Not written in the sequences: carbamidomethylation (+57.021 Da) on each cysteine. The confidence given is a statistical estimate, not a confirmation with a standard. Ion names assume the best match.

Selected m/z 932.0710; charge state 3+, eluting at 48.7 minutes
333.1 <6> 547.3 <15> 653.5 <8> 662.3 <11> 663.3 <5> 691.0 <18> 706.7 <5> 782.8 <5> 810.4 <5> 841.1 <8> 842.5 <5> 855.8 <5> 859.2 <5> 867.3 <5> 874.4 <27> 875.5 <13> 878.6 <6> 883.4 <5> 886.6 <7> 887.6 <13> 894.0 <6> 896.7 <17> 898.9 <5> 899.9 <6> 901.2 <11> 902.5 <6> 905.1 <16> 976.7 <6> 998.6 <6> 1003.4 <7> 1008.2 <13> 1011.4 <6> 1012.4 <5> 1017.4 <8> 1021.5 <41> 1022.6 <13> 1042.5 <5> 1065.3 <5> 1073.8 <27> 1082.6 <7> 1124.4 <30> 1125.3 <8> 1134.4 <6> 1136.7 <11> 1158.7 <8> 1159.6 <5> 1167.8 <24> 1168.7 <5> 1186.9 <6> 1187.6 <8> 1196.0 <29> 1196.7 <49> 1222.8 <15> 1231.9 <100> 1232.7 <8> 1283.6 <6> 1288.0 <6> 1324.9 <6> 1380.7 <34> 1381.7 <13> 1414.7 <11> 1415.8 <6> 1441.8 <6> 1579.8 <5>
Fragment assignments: y5 = 547.3 | y6 = 662.3 | y8 = 874.4 | y9 = 1021.5 | y10 = 1136.7 | y11 = 1283.6 | y12 = 1380.7 | y12++ = 691.0 | y14 = 1579.8 | y15++ = 859.2 | y16++ = 902.5 | y19++ = 1073.8 | y21++ = 1167.8 | y22++ = 1196.0 | y23++ = 1231.9 | y25+++ = 883.4 | b3 = 333.1 | b14 = 1414.7 | b17++ = 887.6 | y18-H2O++ = 1008.2 | y21-H2O++ = 1158.7 | y20++ or b21++ = 1124.4 | y6 isotope = 663.3 | y8 isotope = 875.5 | y9 isotope = 1022.6 | y12 isotope = 1381.7 | b14 isotope = 1415.8
Proposed peptide: M(ox)GQAGSTIS(fo)NSHAQPFDFPDDSQNAK - 55% or M(ox)GQAGSTISNS(fo)HAQPFDFPDDSQNAK - 15% or M(ox)GQAGS(fo)TISNSHAQPFDFPDDSQNAK - 10% or M(ox)GQAGST(fo)ISNSHAQPFDFPDDSQNAK - 5%
Same sequence; the site is what is uncertain.
Protein: Gap junction alpha-1 protein (Gja1, P23242)
Residues: 320-345
Species: Mus musculus
Measured neutral mass: 2793.191 Da

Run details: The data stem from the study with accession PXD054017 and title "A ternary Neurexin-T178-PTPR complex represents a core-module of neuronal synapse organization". Species listed for the study: Mus musculus and Rattus norvegicus. Sample conditions: material: brain membrane fraction; treatment: affinity purification with anti-XKR6; method: Orbitrap Elite, CID top10. Protease: trypsin. Fragment masses are of low resolution, good to about 0.5 m/z.